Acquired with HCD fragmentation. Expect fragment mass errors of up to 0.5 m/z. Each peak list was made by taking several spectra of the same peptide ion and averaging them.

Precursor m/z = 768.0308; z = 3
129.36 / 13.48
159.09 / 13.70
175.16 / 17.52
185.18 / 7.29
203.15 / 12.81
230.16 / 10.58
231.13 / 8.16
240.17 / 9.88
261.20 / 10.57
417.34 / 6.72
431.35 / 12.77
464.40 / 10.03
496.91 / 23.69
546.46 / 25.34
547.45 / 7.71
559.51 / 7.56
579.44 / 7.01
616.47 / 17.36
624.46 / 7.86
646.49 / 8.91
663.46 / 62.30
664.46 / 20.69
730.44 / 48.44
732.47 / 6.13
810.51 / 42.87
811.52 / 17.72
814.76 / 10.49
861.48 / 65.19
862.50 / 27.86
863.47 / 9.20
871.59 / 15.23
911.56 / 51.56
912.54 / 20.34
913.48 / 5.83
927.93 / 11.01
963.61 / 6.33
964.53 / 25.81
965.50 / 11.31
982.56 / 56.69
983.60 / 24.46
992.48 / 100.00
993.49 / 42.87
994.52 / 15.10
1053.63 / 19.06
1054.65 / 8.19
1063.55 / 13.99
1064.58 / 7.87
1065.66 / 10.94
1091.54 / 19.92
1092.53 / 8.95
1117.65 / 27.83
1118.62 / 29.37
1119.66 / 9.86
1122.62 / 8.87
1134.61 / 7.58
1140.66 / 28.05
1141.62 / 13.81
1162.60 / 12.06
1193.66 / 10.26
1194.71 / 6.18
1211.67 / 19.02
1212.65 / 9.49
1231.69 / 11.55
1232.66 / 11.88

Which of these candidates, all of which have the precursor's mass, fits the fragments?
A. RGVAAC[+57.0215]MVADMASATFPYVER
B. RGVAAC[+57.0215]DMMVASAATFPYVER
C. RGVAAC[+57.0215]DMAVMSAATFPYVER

Choose B, RGVAAC[+57.0215]DMMVASAATFPYVER.

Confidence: 0.99
Assignments:
175.16,y1
431.35,b8²⁺
496.91,b9²⁺
546.46,b10²⁺
616.47,b12-H2O²⁺
663.46,y5
664.46,y5+i
730.44,b7
810.51,y6
811.52,y6+i
861.48,b8
862.50,b8+i
911.56,y7
912.54,y7+i
964.53,y8-H2O or a9
982.56,y8
983.60,y8+i
992.48,b9
993.49,b9+i
1053.63,y9
1054.65,y9+i
1091.54,b10
1092.53,b10+i
1122.62,y10-H2O
1134.61,a11
1140.66,y10
1141.62,y10+i
1162.60,b11
1193.66,y11-H2O
1211.67,y11
1212.65,y11+i